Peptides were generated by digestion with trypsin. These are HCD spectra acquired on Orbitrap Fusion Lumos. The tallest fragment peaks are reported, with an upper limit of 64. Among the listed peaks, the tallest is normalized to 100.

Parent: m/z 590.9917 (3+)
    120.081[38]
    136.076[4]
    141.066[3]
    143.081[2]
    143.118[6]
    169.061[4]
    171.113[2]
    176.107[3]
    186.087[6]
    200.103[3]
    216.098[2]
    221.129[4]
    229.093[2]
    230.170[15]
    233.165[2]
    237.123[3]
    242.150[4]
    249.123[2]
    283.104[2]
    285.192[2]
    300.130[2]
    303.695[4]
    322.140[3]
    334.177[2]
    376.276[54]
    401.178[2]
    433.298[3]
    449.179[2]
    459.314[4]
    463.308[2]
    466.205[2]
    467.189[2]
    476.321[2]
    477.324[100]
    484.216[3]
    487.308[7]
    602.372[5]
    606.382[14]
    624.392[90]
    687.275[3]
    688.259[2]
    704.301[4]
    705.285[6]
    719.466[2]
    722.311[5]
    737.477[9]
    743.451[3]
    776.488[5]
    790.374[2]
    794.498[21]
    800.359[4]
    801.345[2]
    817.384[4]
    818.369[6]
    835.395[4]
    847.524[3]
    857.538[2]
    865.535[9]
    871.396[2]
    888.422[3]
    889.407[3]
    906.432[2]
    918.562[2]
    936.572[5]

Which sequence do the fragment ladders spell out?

With a charge of 3+, the precursor at m/z 590.9917 amounts to 1769.953 Da as a neutral molecule.

The y ions, taken from the C-terminus, build up from water plus a proton (19.018):
y1 376.276: +357.258 = K(+229.16)
y2 477.324: +101.048 = T
y3 624.392: +147.068 = F
y4 737.477: +113.085 = L/I
y5 794.498: +57.021 = G
y6 865.535: +71.037 = A
y7 936.572: +71.037 = A
Last y ion to whole peptide (MH+): 834.39 = a gap that this step does not resolve

b ladder as read from the N-terminus, with a proton (1.007) as the base:
b2 186.087: +185.080 = a gap that could be A + N, or G + Q
b3 300.130: +114.043 = N
b4 401.178: +101.048 = T
b 722.311: +321.133 = a gap that this step does not resolve
b 835.395: +113.084 = L/I
b 906.432: +71.037 = A

From these steps alone: [185.080]NT[321.133]LAAGLFTK[TMT6plex]. Leu and Ile weigh the same, so both are written L.

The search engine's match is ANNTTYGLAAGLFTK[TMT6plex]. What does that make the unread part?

185.080 = AN (calculated 185.080)
321.133 = TYG (calculated 321.132)
Calculated mass 1769.951 Da; observed 1769.953 Da.

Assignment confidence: very high, 99%
Peak labels: immonium F 120.081; immonium Y 136.076; internal AA 143.081; internal GL-CO 143.118; b2-NH3 169.061; internal GL 171.113; b2 186.087; internal AAG 200.103; internal NT 216.098; internal FT-CO 221.129; internal NN 229.093; whole tag 230.170; internal GLA 242.150; internal FT 249.123; b3-NH3 283.104; b3 300.130; y3-H2O^2 303.695; internal TYG 322.140; internal YGL 334.177; y1 376.276; b4 401.178; y2-H2O 459.314; y2 477.324; b5-H2O 484.216; y3-H2O 606.382; y3 624.392; b7-H2O 704.301; b7-NH3 705.285; y4-H2O 719.466; b7 722.311; y4 737.477; y5-H2O 776.488; y5 794.498; b8-H2O 817.384; b8-NH3 818.369; b8 835.395; y6-H2O 847.524; y6 865.535; b9-H2O 888.422; b9-NH3 889.407; b9 906.432; y7-H2O 918.562; y7 936.572